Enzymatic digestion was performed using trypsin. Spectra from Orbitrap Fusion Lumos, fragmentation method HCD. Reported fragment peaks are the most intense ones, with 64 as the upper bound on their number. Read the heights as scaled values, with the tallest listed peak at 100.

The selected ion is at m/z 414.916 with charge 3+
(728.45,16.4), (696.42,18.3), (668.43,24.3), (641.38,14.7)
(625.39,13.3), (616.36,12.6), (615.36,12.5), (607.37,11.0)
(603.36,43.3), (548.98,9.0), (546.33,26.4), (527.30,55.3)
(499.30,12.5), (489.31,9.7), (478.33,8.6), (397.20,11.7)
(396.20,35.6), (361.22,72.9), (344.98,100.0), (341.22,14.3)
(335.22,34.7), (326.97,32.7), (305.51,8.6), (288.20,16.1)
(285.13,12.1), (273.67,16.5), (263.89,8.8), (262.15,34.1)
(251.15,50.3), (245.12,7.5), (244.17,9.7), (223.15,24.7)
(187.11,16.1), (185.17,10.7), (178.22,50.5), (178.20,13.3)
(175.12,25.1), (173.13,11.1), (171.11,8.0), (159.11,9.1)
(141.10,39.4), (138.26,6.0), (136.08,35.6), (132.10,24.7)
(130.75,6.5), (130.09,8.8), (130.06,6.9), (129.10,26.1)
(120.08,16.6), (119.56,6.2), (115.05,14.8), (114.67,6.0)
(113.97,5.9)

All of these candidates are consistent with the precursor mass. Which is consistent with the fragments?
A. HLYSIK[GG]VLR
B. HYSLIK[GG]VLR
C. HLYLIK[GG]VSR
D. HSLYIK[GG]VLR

C
Counting the matched b and y ions gives 3 for A, 2 for B, 6 for C and 2 for D.

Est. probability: 0.99
Fragment annotation: 136.08 [immonium Y], 175.12 [y(1)], 223.15 [a(2)], 245.12 [y(2)-NH3], 251.15 [b(2)], 262.15 [y(2)], 361.22 [y(3)], 396.20 [b(3)-H2O], 499.30 [a(4)], 527.30 [b(4)], 603.36 [y(4)]